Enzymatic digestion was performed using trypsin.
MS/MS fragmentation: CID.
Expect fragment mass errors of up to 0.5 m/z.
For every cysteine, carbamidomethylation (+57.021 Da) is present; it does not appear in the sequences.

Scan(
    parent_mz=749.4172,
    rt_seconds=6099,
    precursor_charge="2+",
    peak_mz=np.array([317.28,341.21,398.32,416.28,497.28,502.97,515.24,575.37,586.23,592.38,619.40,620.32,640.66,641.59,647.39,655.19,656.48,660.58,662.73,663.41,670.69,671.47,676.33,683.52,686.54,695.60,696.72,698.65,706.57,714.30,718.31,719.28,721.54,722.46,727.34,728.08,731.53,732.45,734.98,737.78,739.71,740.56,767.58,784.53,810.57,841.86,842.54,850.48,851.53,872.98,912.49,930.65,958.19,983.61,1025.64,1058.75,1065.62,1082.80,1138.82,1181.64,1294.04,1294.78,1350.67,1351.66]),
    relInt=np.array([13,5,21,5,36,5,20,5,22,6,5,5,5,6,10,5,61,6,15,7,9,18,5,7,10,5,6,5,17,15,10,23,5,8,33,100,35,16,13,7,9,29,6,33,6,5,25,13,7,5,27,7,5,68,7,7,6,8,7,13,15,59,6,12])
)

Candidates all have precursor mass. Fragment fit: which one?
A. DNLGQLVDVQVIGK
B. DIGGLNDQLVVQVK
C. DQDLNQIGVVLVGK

Answer: C
How many b and y ions does each candidate match? 8 for A, 2 for B and 11 for C.

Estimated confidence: almost certain, 98%
Peak identities: 341.21 is b3-H2O, 398.32 is y4-H2O, 416.28 is y4, 497.28 is y5-H2O, 515.24 is y5, 586.23 is b5, 671.47 is y7, 714.30 is b6, 740.56 is prec-H2O²⁺, 767.58 is y8-NH3, 784.53 is y8, 912.49 is y9, 983.61 is b9, 1065.62 is b10-NH3, 1294.78 is b12, 1351.66 is b13